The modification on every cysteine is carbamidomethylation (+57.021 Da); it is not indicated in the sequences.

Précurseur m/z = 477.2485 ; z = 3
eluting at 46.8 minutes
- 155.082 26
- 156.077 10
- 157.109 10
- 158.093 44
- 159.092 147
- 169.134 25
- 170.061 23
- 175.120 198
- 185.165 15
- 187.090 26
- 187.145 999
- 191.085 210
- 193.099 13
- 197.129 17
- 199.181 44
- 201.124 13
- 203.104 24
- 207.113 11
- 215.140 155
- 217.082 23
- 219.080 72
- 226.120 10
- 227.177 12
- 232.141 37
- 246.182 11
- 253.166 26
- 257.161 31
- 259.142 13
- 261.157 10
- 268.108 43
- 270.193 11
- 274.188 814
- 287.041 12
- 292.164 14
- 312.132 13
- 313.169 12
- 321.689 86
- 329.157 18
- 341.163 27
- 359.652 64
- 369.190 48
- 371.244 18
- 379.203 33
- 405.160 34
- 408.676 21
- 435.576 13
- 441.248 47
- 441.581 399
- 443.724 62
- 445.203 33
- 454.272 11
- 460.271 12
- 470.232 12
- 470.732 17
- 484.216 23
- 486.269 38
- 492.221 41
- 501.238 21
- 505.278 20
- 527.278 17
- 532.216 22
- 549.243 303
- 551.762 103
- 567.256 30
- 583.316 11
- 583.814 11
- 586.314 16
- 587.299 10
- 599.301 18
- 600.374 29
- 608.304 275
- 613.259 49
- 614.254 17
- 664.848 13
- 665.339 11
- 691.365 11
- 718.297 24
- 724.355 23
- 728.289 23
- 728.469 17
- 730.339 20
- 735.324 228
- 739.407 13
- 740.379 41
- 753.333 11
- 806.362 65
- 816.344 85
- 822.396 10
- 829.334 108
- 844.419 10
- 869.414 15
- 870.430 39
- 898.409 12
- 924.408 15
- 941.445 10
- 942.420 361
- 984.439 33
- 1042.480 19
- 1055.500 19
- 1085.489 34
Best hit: TIITDEDRPDVR
ID confidence: almost certain, 99%
Calculated monoisotopic mass: 1428.7209 Da
Explained intensity: 49%
Cleavages seen: 10 of 11
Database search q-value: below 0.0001
Observed mass: 1428.724 Da
Assignments: 175.120 y1; 274.188 y2; 486.269 y4; 321.689 y5++; 379.203 y6++; 443.724 y7++; 501.238 y8++; 551.762 y9++; 608.304 y10++; 664.848 y11++; 215.140 b2; 157.109 y1-H2O; 158.093 y1-NH3; 257.161 y2-NH3; 869.414 y7-NH3; 984.439 y8-NH3; 1085.489 y9-NH3; 599.301 y10-H2O++; 197.129 b2-H2O; 187.145 a2; 199.181 internal II-CO; 217.082 internal TD; 227.177 internal II; 369.190 internal DRP; 484.216 internal DRPD

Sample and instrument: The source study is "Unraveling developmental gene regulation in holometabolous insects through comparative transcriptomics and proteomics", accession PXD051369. The sample is from Bombyx mori. Conditions of this sample: material: whole animal; time: pupa, day 3 post-pupation; stage: pupa. Digestion enzyme: trypsin. Precursors were fragmented using HCD; instrument: Orbitrap Exploris 480.